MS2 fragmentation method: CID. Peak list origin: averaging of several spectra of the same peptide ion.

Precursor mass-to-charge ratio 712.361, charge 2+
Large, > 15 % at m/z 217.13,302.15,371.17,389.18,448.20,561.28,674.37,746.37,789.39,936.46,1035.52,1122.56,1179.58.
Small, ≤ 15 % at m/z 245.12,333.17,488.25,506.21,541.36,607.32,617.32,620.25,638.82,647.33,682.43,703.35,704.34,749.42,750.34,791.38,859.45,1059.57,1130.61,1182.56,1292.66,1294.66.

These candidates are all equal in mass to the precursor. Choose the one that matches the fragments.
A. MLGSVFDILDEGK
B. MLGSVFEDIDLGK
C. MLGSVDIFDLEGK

Answer A: MLGSVFDILDEGK.

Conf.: almost certain, 99%
Fragment annotation: {"a(2)": 217.13, "b(2)": 245.12, "b(3)": 302.15, "y(3)": 333.17, "b(4)-H2O": 371.17, "b(4)": 389.18, "y(4)": 448.20, "b(5)": 488.25, "y(5)": 561.28, "y(6)": 674.37, "parent-H2O++": 703.35, "b(7)": 750.34, "y(7)": 789.39, "y(8)": 936.46, "y(9)": 1035.52, "y(10)": 1122.56, "y(11)": 1179.58, "y(12)": 1292.66}